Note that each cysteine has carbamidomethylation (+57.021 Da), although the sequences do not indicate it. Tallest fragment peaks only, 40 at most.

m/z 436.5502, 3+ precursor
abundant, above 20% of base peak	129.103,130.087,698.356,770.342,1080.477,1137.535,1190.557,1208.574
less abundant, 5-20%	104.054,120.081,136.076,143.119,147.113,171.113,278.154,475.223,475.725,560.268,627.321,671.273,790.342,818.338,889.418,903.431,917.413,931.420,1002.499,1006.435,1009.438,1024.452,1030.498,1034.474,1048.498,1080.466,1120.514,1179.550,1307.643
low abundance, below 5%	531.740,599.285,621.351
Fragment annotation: 770.34 is b7; 1208.57 is y10; 1190.56 is y10-H2O; 1137.54 is y9; 129.10 is y1-H2O; 130.09 is y1-NH3; 143.12 is a2; 147.11 is y1; 104.05 is imm M; 1002.50 is a9; 1120.51 is y9-NH3; 278.15 is y2; 889.42 is a8; 917.41 is b8; 120.08 is imm F; 136.08 is imm Y; 1307.64 is parent; 1006.44 is y8-H2O; 171.11 is b2; 560.27 is y9-H2O++; 1030.50 is b9; 1024.45 is y8
Candidate: VALYGIDFLMK with a calcium ion in place of two protons (+37.947 Da) (unlocalised), good

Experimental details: The sample was obtained from Enterobacter cloacae. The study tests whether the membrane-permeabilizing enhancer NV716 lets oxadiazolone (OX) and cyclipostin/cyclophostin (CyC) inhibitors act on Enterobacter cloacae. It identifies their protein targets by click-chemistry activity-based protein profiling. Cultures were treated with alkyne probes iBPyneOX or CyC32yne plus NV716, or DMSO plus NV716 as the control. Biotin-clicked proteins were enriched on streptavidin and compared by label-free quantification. Experimental condition: strain: ATCC 23355; material: cell lysate; extract: streptavidin enrichment of click-labelled proteins. The proteins were cleaved with trypsin. The spectra were recorded on Q Exactive Plus. Multiply charged fragments may be listed at their singly charged m/z, since the data were charge-deconvoluted.